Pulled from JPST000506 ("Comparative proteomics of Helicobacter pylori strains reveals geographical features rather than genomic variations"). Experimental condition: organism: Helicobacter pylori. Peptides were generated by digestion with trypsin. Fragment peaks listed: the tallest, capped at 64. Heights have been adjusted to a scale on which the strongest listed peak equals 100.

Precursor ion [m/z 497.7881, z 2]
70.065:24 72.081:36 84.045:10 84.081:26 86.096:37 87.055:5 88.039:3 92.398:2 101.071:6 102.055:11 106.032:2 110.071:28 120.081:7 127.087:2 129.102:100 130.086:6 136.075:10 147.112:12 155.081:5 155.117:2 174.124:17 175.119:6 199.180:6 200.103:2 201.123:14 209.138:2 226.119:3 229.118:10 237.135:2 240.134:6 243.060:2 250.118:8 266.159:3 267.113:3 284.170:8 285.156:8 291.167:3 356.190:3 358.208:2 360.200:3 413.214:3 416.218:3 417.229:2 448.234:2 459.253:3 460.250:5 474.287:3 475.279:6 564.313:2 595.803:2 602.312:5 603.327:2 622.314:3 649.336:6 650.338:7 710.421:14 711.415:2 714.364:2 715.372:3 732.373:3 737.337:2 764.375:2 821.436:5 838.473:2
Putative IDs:
  (+57.02)-VQALLEHK 0.90
Molecular formula: C44H75N13O13
Mass error: +0.9 ppm
Cleavages seen: 6 of 7
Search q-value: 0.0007
Source protein: Alanine--tRNA ligase (alaS, P56452)
Location: 228-235
Taxon: Helicobacter pylori
Observed mass: 993.562 Da
Peaks accounted for: immonium V = 72.081 | immonium E-18 = 84.045 | immonium K-17 = 84.081 | immonium L/I = 86.096 | immonium Q = 101.071 | immonium E = 102.055 | immonium H = 110.071 | a1 = 129.102 | y1-17 = 130.086 | y1 = 147.112 | int QA = 200.103 | y2-18 = 266.159 | y2 = 284.170 | b2 = 285.156 | b3 = 356.190 | y3 = 413.214 | b7-17^2+ = 416.218 | y6 = 710.421 | b6 = 711.415 | y7-17 = 821.436 | y7 = 838.473